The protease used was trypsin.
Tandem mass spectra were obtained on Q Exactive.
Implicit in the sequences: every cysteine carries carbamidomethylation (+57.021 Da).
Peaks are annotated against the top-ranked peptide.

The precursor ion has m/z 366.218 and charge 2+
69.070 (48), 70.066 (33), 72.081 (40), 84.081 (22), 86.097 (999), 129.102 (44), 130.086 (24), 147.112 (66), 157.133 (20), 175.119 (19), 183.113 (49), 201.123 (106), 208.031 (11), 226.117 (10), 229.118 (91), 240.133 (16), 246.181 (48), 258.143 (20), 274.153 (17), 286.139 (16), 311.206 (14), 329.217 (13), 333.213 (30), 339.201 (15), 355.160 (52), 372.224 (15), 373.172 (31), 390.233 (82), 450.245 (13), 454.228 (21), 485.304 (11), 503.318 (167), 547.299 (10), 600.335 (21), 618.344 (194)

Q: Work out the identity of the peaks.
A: 72.081 Imm-V; 84.081 Imm-K-NH3; 86.097 Imm-L/I; 129.102 y1-H2O; 130.086 y1-NH3; 147.112 y1; 201.123 a2; 229.118 b2; 240.133 int. LGS-H2O; 246.181 y2; 258.143 int. LGS; 286.139 int. DLG; 333.213 y3; 372.224 y4-H2O; 373.172 int. DLGS; 390.233 y4; 485.304 y5-H2O; 503.318 y5; 600.335 y6-H2O; 618.344 y6

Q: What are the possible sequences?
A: IDLGSVK (almost certain, 99%)